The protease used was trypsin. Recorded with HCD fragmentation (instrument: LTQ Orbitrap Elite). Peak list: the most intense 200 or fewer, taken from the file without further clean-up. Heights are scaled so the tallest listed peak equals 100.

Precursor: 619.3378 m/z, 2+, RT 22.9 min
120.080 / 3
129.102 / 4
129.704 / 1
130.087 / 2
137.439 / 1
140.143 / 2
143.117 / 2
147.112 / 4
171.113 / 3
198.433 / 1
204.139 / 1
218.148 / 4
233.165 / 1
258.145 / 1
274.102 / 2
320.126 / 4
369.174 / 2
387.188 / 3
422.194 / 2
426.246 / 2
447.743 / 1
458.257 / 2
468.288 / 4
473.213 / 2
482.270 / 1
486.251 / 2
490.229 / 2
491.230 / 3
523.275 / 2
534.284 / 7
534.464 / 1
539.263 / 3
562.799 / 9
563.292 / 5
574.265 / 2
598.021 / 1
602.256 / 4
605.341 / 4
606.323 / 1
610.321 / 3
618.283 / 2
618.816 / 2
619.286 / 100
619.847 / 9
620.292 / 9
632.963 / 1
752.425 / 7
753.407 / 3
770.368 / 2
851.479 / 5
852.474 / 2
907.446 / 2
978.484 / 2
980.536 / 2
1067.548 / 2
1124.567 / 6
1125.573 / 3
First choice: IGSEVFHHLAK - very high
Mods: none | Elemental formula: C57H88N16O15 | Mass error: -0.4 ppm | Explained intensity: 35% | Bonds covered: 10 of 10
Ions assigned:
* 147.112 = y1
* 218.148 = y2
* 468.288 = y4
* 605.341 = y5
* 752.425 = y6
* 851.479 = y7
* 426.246 = y7++
* 980.536 = y8
* 1067.548 = y9
* 534.284 = y9++
* 1124.567 = y10
* 562.799 = y10++
* 171.113 = b2
* 258.145 = b3
* 387.188 = b4
* 486.251 = b5
* 770.368 = b7
* 907.446 = b8
* 129.102 = y1-H2O
* 130.087 = y1-NH3
* 369.174 = b4-H2O
* 143.117 = a2
* 458.257 = a5
* 610.321 = prec-H2O++
* 274.102 = GSE internal
* 422.194 = FHH internal
* 120.080 = Imm-F
* 852.474 = y7 isotope
* 1125.573 = y10 isotope